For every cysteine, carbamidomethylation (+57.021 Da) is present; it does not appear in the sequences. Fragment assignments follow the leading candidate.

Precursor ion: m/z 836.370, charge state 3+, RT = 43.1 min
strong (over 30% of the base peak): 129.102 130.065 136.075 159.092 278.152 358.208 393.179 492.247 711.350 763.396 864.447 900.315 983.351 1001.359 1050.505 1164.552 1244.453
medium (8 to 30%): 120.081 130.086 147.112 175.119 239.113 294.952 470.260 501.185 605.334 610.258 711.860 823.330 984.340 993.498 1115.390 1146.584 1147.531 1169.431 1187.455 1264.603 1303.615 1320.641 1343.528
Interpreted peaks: [(147.11, "y1 +K"), (278.15, "y2 +M"), (393.18, "y3 +D"), (492.25, "y4 +V"), (605.33, "y5 +L"), (763.40, "y7 +GT"), (864.45, "y8 +T"), (993.50, "y9 +E"), (1050.51, "y10 +G"), (1164.55, "y11 +N"), (1320.64, "y13 +GV"), (239.11, "b2 +HT"), (900.32, "b7"), (1001.36, "b8 +T"), (501.19, "b8(2+)"), (1244.45, "b10 +WG"), (1343.53, "b11 +V"), (129.10, "y1-H2O"), (130.09, "y1-NH3"), (1147.53, "y11-NH3"), (1303.62, "y13-NH3"), (983.35, "b8-H2O"), (984.34, "b8-NH3"), (1169.43, "b9-H2O"), (159.09, "W immonium")]
Putative IDs:
  HTQEN(+0.98)CETWGVNGETGTLVDMK | 50%
  HTQ(+0.98)ENCETWGVNGETGTLVDMK | 50%
From protein: T-complex protein 1 subunit gamma (CCT3, P49368)
Residues: 470-491
Measured neutral mass: 2506.088 Da

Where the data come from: The sample derives from Homo sapiens. Peptides were generated by digestion with trypsin. These are HCD spectra.